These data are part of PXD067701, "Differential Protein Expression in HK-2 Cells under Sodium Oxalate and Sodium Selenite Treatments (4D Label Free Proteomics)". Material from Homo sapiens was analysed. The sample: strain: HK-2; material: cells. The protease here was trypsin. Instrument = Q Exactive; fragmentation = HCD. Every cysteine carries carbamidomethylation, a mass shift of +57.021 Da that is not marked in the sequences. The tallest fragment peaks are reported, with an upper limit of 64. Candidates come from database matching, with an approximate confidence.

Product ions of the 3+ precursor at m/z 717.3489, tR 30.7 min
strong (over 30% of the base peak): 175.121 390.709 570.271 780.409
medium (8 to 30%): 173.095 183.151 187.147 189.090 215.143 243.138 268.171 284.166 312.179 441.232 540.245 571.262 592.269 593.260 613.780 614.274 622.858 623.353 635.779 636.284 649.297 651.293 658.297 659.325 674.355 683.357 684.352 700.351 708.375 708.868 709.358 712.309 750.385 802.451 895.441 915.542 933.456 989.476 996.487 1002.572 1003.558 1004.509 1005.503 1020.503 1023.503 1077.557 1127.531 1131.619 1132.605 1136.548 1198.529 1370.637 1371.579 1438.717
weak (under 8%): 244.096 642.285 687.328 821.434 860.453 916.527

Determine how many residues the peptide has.
18 residues.

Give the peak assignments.
175.121 -> y1 +R | 312.179 -> y2 +H | 441.232 -> y3 +E | 570.271 -> y4 +E | 683.357 -> y5 +I | 780.409 -> y6 +P | 390.709 -> y6 2+ | 895.441 -> y7 +D | 996.487 -> y8 +T | 1127.531 -> y9 +M | 1438.717 -> y12 +PLT | 989.476 -> y16 2+ | 173.095 -> b2 +AT | 1023.503 -> b9 | 1370.637 -> b12 +MTD | 268.171 -> b3-H2O | 1005.503 -> b9-H2O | 1136.548 -> b10-H2O

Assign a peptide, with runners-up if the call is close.
ATLECHPLTMTDPIEEHR
Confidence in the match: 99%

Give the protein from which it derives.
Kinesin-like protein KIF2C (KIF2C, Q99661), residues 241 to 258.

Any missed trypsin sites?
No missed sites.

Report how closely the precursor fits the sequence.
The expected m/z is 717.3384, making the error +14.7 ppm.